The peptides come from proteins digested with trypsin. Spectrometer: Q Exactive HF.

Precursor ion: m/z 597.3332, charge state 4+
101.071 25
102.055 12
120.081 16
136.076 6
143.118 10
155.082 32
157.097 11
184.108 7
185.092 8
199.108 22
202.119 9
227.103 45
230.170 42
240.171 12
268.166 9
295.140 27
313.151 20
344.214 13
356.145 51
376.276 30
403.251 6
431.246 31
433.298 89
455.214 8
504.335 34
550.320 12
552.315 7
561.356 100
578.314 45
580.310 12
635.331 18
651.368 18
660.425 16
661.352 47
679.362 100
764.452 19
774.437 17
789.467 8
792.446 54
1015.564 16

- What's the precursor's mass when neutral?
  Using (m/z − 1.00728) × 4, the mass is 2385.304 Da.

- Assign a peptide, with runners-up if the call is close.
  1. [TMT6plex]-NSFTIPSQPGIPEEVGAGK[TMT6plex], 0.99

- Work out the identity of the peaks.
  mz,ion
376.276,y1
433.298,y2
504.335,y3
561.356,y4
660.425,y5
789.467,y6
1015.564,y8
344.214,b1
431.246,b2
578.314,b3
679.362,b4
792.446,b5
661.352,b4-H2O
774.437,b5-H2O
403.251,a2
550.320,a3
651.368,a4
764.452,a5
155.082,int. PG
157.097,int. VG
185.092,int. PS
199.108,int. PE-CO
227.103,int. PE
268.166,int. PGI
295.140,int. PSQ-H2O
313.151,int. PSQ
356.145,int. PEE
455.214,int. PEEV
580.310,int. PSQPGI
101.071,imm(Q)
102.055,imm(E)
120.081,imm(F)
230.170,tag ion

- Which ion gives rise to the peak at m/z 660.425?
  m/z 660.425 is identified as y5, representing the last 5 residues (VGAGK), charge 1+.

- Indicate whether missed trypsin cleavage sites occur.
  Zero.